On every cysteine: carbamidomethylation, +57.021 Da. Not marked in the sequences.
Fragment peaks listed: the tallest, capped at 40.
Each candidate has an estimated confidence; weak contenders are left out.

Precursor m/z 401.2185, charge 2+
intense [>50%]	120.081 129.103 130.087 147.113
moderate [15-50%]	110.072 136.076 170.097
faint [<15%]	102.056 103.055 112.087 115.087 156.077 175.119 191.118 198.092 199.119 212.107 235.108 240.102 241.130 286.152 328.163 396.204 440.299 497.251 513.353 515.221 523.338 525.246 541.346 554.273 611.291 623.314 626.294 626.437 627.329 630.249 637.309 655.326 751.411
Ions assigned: none
Top hit: unknown
Neutral mass: 800.422 Da

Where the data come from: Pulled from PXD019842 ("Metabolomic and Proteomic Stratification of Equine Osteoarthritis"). The sample was prepared from Equus caballus. Recorded for this sample: material: synovial fluid; extract: ProteoMiner depleted. Cleaved with trypsin. Run on Q Exactive.